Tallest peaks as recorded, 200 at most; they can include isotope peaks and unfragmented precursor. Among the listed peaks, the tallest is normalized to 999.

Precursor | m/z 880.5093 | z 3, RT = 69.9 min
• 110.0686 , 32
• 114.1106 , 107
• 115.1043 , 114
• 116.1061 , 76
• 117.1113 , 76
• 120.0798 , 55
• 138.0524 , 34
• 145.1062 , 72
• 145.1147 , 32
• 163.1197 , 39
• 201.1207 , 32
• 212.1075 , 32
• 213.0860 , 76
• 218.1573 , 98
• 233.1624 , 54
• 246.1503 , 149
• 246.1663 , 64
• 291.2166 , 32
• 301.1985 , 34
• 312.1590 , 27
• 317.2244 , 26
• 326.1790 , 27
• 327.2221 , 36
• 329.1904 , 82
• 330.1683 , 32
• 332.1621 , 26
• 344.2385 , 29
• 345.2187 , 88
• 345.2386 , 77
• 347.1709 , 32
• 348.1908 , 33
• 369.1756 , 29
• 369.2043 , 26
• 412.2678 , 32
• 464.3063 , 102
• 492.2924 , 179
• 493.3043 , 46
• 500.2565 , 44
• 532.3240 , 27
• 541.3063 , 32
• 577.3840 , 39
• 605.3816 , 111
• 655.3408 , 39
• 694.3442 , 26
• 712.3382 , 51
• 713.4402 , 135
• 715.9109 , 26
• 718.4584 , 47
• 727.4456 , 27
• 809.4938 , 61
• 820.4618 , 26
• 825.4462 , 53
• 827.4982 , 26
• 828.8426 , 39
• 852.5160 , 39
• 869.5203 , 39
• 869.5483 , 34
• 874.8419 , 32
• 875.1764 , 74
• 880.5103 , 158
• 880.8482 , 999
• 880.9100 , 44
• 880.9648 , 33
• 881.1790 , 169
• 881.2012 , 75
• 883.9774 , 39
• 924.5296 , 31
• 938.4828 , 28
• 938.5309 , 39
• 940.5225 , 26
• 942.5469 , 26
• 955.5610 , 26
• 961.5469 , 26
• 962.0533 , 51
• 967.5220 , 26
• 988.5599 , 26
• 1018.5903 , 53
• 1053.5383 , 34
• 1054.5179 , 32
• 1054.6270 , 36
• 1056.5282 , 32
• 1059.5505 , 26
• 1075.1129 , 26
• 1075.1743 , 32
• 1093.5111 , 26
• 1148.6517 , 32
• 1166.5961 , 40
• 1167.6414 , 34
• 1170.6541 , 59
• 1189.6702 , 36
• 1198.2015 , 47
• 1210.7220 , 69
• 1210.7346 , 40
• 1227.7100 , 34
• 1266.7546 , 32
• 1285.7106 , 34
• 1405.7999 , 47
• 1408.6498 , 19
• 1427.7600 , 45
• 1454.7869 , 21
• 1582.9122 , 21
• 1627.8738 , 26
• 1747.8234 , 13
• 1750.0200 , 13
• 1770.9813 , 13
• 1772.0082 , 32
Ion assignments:
329.1904 → y3
869.5203 → y8
1210.7220 → y11
961.5469 → y18^2
345.2187 → b2
492.2924 → b3
605.3816 → b4
718.4584 → b5
1770.9813 → b15
852.5160 → y8-NH3
967.5220 → y9-NH3
1405.7999 → y13-NH3
218.1573 → a1
317.2244 → a2
464.3063 → a3
577.3840 → a4
874.8419 → precursor-NH3^3
880.5103 → precursor^3
120.0798 → immonium F
114.1106 → reporter ion
115.1043 → reporter ion
116.1061 → reporter ion
117.1113 → reporter ion
875.1764 → precursor-NH3^3 iso1
962.0533 → y18^2 iso1
Peptide: [+144.1021]-TVFIIGATNRPDIIDSALLRPGR [probable]
PTMs: an iTRAQ 4-plex tag on the N-terminus
Elemental formula: C115[13C]3H199N34[15N]O33
Calculated monoisotopic mass: 2638.5041 Da
Intensity explained: 30%
Backbone bonds with an ion: 7 of 22
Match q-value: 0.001
Precursor neutral mass: 2638.506 Da

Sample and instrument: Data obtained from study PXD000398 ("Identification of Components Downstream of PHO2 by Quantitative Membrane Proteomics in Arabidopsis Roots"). The sample originates from Arabidopsis thaliana. Sample conditions: material: root; fraction: SCX fraction 48. The proteins were cleaved with trypsin. Spectrometer: TripleTOF 5600.